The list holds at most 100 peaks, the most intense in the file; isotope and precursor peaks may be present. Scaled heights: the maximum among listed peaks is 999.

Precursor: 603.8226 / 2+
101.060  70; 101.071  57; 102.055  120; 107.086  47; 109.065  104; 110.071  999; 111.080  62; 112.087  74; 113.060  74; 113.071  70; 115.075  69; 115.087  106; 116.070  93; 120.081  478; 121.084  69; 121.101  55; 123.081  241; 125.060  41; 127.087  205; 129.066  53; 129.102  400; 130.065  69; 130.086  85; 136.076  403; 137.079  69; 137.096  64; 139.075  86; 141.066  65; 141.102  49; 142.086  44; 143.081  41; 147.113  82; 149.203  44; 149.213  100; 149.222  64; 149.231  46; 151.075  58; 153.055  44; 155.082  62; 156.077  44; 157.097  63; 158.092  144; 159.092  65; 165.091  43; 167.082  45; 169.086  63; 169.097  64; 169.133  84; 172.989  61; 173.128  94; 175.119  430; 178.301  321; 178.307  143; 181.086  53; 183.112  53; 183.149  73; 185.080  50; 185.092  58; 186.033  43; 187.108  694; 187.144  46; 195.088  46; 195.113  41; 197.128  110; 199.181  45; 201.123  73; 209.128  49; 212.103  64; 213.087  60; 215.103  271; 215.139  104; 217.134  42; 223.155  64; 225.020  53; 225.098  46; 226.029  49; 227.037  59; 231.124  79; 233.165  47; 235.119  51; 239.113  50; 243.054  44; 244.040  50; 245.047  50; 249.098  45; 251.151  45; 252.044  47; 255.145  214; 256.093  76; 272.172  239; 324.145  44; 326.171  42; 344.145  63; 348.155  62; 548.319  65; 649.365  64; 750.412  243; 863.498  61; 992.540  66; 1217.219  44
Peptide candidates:
- DVEITTYIPR [99%]
Molecular formula: C54H87N13O18
Theoretical neutral mass: 1205.6292 Da
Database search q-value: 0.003
Peptide ends: one end was not made by the enzyme
Fragment assignments:
102.055	Imm-E
112.087	Imm-R-NH3
136.076	Imm-Y
137.079	Imm-Y 13C
158.092	y1-NH3
175.119	y1
187.108	a2
215.103	b2
255.145	y2-NH3
272.172	y2
344.145	b3
548.319	y4
649.365	y5
750.412	y6
863.498	y7
992.540	y8

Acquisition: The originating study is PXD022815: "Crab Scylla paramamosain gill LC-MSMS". The sample was taken from Scylla paramamosain. The peptides result from digestion with trypsin. Recorded with HCD fragmentation (instrument: Orbitrap Fusion Lumos).